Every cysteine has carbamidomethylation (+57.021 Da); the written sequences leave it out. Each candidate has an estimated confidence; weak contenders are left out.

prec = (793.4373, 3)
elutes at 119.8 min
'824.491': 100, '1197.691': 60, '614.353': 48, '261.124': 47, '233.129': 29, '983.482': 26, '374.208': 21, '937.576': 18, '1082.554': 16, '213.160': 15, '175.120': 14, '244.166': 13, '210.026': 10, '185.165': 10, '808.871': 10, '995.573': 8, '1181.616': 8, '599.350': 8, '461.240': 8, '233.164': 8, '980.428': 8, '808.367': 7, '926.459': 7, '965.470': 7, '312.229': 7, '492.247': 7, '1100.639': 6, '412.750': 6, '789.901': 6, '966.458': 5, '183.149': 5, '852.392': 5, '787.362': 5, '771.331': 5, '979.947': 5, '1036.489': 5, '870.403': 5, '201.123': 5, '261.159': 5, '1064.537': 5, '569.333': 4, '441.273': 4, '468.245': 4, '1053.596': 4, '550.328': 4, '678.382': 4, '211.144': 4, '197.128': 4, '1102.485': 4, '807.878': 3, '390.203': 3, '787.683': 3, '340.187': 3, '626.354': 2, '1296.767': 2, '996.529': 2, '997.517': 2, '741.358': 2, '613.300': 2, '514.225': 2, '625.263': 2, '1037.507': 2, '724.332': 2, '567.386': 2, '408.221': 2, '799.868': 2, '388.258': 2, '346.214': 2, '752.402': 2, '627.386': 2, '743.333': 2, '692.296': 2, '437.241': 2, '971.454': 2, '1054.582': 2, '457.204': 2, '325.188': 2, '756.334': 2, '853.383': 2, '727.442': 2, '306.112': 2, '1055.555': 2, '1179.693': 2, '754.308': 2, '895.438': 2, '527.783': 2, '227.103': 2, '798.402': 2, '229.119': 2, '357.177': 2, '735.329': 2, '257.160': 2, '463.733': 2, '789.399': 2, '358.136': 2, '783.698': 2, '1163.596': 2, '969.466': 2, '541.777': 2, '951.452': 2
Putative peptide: VIVEQGN(deam)GQGVVPYLPLPELQK
Probability correct: 95%
Next best: none in contention
PTMs: deamidation on N7
Molecular formula: C109H176N26O33
Calculated mass: 2377.2893 Da
Error: +0.3 ppm
Explained intensity: 70%
Bonds covered: 16 of 21
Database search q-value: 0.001
Neutral mass: 2377.290 Da
Residues whose order the peaks leave open: V1-I2, N7-G8, P18-E19, L20-K22
Peaks accounted for:
| m/z | ion |
|---|---|
| 183.149 | internal-LP-CO |
| 185.165 | a2 |
| 197.128 | internal-VP |
| 201.123 | internal-VE-CO |
| 211.144 | internal-LP |
| 213.160 | b2 |
| 227.103 | internal-PE |
| 229.119 | internal-VE |
| 233.129 | internal-PY-CO |
| 257.160 | y2-H2O |
| 261.124 | internal-PY |
| 312.229 | b3 |
| 340.187 | internal-LPE |
| 357.177 | internal-VEQ |
| 358.136 | internal-QGN(deam)G |
| 374.208 | internal-PYL |
| 388.258 | y3 |
| 412.750 | y7(2+) |
| 437.241 | internal-PLPE |
| 441.273 | b4 |
| 468.245 | internal-PELQ |
| 550.328 | internal-PLPEL |
| 569.333 | b5 |
| 599.350 | y10(2+) |
| 614.353 | y5 |
| 626.354 | b6 |
| 678.382 | internal-PLPELQ |
| 727.442 | y6 |
| 798.402 | b8 |
| 824.491 | y7 |
| 926.459 | b9 |
| 937.576 | y8 |
| 965.470 | b10-H2O |
| 966.458 | b10-NH3 |
| 983.482 | b10 |
| 1064.537 | b11-H2O |
| 1082.554 | b11 |
| 1100.639 | y9 |
| 1181.616 | b12 |
| 1197.691 | y10 |
| 1296.767 | y11 |

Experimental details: The sample was digested using trypsin. Source instrument: Q Exactive.